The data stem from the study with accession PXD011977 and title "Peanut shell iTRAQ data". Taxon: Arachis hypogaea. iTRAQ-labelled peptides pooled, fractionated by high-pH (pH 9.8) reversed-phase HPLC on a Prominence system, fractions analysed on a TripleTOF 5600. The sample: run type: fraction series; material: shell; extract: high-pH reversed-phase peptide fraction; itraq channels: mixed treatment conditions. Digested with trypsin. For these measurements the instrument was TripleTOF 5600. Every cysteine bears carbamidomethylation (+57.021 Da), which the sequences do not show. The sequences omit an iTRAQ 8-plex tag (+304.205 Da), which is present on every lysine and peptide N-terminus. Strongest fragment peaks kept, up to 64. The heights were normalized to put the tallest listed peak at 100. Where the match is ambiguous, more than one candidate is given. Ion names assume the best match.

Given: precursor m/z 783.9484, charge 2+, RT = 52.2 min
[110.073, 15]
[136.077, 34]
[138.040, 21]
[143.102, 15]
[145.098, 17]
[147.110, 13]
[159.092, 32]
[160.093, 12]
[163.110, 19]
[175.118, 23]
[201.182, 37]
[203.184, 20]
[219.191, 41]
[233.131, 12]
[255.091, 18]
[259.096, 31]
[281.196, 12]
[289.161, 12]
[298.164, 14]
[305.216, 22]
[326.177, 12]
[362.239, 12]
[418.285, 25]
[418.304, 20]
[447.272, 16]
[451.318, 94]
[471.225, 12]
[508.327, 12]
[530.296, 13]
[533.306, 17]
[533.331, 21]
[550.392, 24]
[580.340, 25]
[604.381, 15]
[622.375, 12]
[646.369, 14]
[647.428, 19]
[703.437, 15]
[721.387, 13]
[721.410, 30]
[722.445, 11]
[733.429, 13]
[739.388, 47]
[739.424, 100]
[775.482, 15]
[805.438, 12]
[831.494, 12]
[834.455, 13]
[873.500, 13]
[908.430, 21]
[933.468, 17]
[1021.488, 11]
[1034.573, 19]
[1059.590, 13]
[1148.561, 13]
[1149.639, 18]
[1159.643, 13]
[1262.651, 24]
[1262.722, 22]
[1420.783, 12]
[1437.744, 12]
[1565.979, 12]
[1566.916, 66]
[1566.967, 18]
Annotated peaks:
175.12 → y1
733.43 → y6
1034.57 → y9
418.30 → b1
533.33 → b2
703.44 → b4
834.46 → b5
1262.65 → b9-NH3
Best match: LDVAMFNAILR
How sure: very likely, 90%
Formula: C64[13C]7H119N18[15N]O18S
Calculated mass: 1565.8906 Da
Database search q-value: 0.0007